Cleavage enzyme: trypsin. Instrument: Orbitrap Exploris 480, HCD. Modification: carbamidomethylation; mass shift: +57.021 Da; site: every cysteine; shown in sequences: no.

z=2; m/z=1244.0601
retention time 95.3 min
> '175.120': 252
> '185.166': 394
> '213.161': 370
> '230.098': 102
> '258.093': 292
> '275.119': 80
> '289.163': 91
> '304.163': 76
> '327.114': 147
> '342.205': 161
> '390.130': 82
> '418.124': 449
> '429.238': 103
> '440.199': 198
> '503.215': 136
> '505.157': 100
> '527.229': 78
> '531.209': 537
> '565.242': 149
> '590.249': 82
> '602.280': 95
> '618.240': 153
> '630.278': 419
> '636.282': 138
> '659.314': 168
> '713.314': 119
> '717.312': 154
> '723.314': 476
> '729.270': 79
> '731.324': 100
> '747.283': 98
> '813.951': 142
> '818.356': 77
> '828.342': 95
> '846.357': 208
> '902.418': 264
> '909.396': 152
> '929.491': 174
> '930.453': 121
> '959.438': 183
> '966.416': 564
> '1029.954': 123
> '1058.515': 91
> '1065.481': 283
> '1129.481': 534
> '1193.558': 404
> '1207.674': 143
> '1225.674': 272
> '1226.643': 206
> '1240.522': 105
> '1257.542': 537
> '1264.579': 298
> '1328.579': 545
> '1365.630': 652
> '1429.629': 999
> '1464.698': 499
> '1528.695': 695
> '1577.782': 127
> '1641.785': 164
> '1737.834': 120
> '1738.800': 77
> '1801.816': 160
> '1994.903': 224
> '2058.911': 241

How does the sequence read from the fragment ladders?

With m/z 1244.0601 and charge 2+, the precursor has a neutral mass of 2486.106 Da.

y ladder, read from the C-terminal end, beginning with water plus a proton (19.018):
y1 175.120: +156.102 = R
y2 304.163: +129.043 = E
y4 565.242: +261.079 = maybe C(+57.02) + T, or M(+15.99) + N; order not shown
y5 636.282: +71.040 = A
y6 723.314: +87.032 = S
y7 909.396: +186.082 = W
y8 966.416: +57.020 = G
y9 1129.481: +163.065 = Y
y10 1257.542: +128.061 = Q
y11 1328.579: +71.037 = A
y12 1429.629: +101.050 = T
y13 1528.695: +99.066 = V
y14 1641.785: +113.090 = L/I
y15 1801.816: +160.031 = C(+57.02)
y17 2058.911: +257.095 = maybe C(+57.02) + P, or E + Q; order not shown
MH+ minus the last y ion: 428.20 = a gap, not read here

b-ion ladder, read starting at the N-terminus, from a single proton (1.007):
b2 213.161: +212.154 = maybe L/I + V; order not shown
b3 342.205: +129.044 = E
b4 429.238: +87.033 = S
b? 846.357: +417.119 = a gap, not read here
b? 959.438: +113.081 = L/I
b? 1058.515: +99.077 = V

The steps fix (212.154 Da)ES(257.095 Da)CLVTAQYGWSA(261.079 Da)ER, where a mass stands for residues that they leave open. L stands for leucine or isoleucine, which have the same mass.

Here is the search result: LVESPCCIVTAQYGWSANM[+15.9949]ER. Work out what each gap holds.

LV weighs 212.152, for the gap of 212.154.
PC[+57.0215] weighs 257.083, for the gap of 257.095.
NM[+15.9949] weighs 261.078, for the gap of 261.079.
Calculated mass 2486.103 Da; observed 2486.106 Da.

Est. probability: 0.99
Matched peaks: 1429.629 y12+, 1528.695 y13+, 1365.630 y12-CH4SO+, 966.416 y8+, 1328.579 y11+, 1257.542 y10+, 531.209 int. PCCI, 1129.481 y9+, 1464.698 y13-CH4SO+, 723.314 y6+, 418.124 int. PCC, 630.278 int. PCCIV, 185.166 a2+, 213.161 b2+, 1264.579 y11-CH4SO+, 258.093 int. PC, 1065.481 y9-CH4SO+, 902.418 y8-CH4SO+, 175.120 y1+, 2058.911 y17+, 1994.903 y17-CH4SO+, 846.357 b7+, 959.438 b8+, 659.314 y6-CH4SO+, 1641.785 y14+, 342.205 b3+, 1801.816 y15+, 909.396 y7+, 565.242 y4+, 636.282 y5+, 1577.782 y14-CH4SO+, 1029.954 y17++, 1240.522 y10-NH3+, 429.238 b4+, 230.098 int. PC-CO, 731.324 int. PCCIVT, 505.157 int. SPCC, 828.342 b7-H2O+, 1058.515 b9+, 818.356 a7+, 304.163 y2+